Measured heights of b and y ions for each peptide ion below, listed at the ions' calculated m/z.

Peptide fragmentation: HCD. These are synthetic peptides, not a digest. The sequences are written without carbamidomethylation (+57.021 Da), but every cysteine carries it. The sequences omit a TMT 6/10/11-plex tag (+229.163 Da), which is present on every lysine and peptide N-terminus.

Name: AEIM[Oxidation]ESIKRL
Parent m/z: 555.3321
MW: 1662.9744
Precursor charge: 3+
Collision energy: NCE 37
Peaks
132.102(1.9) y1
288.203(3.8) y2
301.207(21.2) b1
323.234(3.8) y3^2+
379.776(11.5) y4^2+
423.292(100.0) y5^2+
430.250(63.5) b2
487.813(17.3) y6^2+
543.334(63.5) b3
561.331(3.8) y7^2+
617.873(7.7) y8^2+
682.394(3.8) y9^2+
688.897(5.8) b8^2+
690.369(9.6) b4
819.412(7.7) b5
906.444(3.8) b6

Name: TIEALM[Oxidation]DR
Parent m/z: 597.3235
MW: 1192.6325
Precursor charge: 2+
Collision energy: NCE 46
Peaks
175.119(100.0) y1
290.146(16.0) y2
331.218(43.0) b1
444.302(27.0) b2
573.345(81.0) b3
644.382(59.0) b4
757.466(10.0) b5

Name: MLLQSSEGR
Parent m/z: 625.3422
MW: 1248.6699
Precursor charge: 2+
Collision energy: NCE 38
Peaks
175.119(72.0) y1
232.140(100.0) y2
361.211(64.0) b1
448.215(13.0) y4
474.295(61.0) b2
535.247(13.0) y5
587.379(37.0) b3
663.306(10.0) y6
715.437(14.0) b4
776.390(16.0) y7
802.469(5.0) b5
889.474(15.0) y8

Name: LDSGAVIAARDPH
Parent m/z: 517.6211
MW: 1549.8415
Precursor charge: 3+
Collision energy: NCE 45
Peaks
156.077(100.0) y1
253.130(51.0) y2
368.156(1.0) y3
458.281(16.0) b2
545.313(21.0) b3
592.353(9.0) b10^2+
595.295(8.0) y5
602.335(76.0) b4
649.867(9.0) b11^2+
666.332(23.0) y6
673.372(83.0) b5
772.440(27.0) b6
779.416(12.0) y7
878.484(2.0) y8
885.524(5.0) b7
956.561(3.0) b8
1027.599(2.0) b9

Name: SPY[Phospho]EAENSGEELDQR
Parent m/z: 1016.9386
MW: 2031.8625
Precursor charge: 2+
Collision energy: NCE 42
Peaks
175.119(18.0) y1
303.178(100.0) y2
317.202(35.0) b1
418.204(3.0) y3
531.289(5.0) y4
657.285(3.0) b3
660.331(5.0) y5
786.327(5.0) b4
789.374(1.0) y6
846.395(3.0) y7
857.364(4.0) b5
933.427(3.0) y8
986.407(4.0) b6
1047.470(5.0) y9
1100.450(1.0) b7
1176.513(1.0) y10
1247.550(4.0) y11
1376.592(2.0) y12
1716.675(1.0) y14

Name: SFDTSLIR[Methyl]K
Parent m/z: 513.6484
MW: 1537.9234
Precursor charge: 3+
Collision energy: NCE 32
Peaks
317.202(5.0) b1
330.242(2.0) y3^2+
376.276(32.0) y1
386.784(1.0) y4^2+
430.300(3.0) y5^2+
464.271(2.0) b2
480.824(100.0) y6^2+
538.337(5.0) y7^2+
579.298(49.0) b3
582.335(7.0) b8^2+
611.871(8.0) y8^2+
680.345(4.0) b4
767.377(18.0) b5
880.461(17.0) b6
993.545(4.0) b7

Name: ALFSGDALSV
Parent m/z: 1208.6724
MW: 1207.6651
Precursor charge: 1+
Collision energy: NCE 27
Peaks
301.207(18.0) b1
414.291(37.0) b2
561.360(44.0) b3
648.392(28.0) b4
705.413(11.0) b5
795.388(3.0) y8
820.440(100.0) b6
891.477(64.0) b7
908.472(4.0) y9
1004.561(91.0) b8
1091.593(39.0) b9

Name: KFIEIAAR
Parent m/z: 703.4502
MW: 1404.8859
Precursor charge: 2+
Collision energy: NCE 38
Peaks
175.119(99.0) y1
246.156(10.0) y2
317.193(10.0) y3
430.277(57.0) y4
488.815(100.0) b4^2+
545.357(44.0) b5^2+
559.320(8.0) y5
580.876(52.0) b6^2+
587.428(28.0) b1
616.394(22.0) b7^2+
672.404(7.0) y6
734.497(17.0) b2
819.472(26.0) y7
847.581(11.0) b3
976.623(36.0) b4
1089.707(14.0) b5
1160.744(17.0) b6

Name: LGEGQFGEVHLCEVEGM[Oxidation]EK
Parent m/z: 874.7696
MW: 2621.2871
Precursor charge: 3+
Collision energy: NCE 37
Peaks
343.254(16.0) b1
376.276(36.0) y1
400.276(6.0) b2
505.318(19.0) y2
529.318(17.0) b3
586.340(9.0) b4
642.333(55.0) b10^2+
652.354(2.0) y3
698.875(18.0) b11^2+
709.375(11.0) y4
714.398(46.0) b5
738.855(3.0) y10^2+
778.890(15.0) b12^2+
838.418(11.0) y5
843.411(19.0) b13^2+
861.467(20.0) b6
892.946(6.0) b14^2+
918.488(23.0) b7
937.486(6.0) y6
957.467(4.0) b15^2+
985.978(2.0) b16^2+
1047.531(100.0) b8
1066.529(4.0) y7
1146.599(68.0) b9
1226.559(7.0) y8
1283.658(5.0) b10
1339.644(3.0) y9
1396.742(1.0) b11